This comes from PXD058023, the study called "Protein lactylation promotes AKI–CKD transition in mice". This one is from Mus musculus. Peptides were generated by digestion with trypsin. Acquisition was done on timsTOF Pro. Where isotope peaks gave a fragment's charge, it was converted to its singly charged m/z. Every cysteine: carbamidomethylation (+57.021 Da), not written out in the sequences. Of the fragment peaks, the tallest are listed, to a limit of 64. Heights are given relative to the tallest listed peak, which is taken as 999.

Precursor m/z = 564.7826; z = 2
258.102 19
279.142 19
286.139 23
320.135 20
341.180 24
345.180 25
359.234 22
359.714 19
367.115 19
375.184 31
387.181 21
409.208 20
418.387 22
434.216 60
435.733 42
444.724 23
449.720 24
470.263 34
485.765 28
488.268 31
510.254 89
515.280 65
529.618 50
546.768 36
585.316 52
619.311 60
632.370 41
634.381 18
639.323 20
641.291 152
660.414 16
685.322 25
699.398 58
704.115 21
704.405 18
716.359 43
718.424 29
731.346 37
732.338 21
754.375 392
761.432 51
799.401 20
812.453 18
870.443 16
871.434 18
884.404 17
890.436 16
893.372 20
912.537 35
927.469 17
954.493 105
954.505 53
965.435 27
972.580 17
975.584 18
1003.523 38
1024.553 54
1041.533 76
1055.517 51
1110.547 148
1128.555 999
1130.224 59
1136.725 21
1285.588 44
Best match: SSK(+72.02)IMESFK
How sure: 75%
Competing matches: nothing close
Precursor neutral mass: 1127.551 Da
Explained peaks: y4 at 510.254, y5 at 641.291, y6 at 754.375, y7 at 954.493, y8 at 1041.533, b3 at 375.184, b4 at 488.268, b5 at 619.311, b4-H2O at 470.263, b8-NH3 at 965.435, parent at 1128.555